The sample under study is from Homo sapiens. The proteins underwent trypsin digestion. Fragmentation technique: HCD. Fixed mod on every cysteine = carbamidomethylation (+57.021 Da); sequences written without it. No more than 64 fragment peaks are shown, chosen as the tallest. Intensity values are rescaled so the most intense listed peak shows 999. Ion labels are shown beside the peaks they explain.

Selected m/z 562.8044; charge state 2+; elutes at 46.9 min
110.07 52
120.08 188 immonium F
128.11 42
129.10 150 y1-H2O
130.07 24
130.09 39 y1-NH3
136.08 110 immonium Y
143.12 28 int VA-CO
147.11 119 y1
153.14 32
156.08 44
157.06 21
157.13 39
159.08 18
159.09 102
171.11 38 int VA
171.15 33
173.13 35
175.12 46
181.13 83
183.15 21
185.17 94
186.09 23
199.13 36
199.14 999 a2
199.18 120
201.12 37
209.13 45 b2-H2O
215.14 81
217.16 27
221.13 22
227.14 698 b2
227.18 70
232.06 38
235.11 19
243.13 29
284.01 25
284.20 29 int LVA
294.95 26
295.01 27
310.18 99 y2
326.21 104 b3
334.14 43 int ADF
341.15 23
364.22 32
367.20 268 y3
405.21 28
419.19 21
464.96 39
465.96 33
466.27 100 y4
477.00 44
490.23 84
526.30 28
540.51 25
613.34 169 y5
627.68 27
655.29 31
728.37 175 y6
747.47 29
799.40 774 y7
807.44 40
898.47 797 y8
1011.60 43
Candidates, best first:
1. (ac)-ALVADFVGYK 99%
Elemental formula: C54H81N11O15 | Mass error: +2.6 ppm | Intensity explained: 73% | Bonds covered: 8 of 9 | Protein match: Bcl-2-like protein 2 (BCL2L2, Q92843) | Protein positions: 12-21 | Species: Homo sapiens | Residues whose order the peaks leave open: A1-L2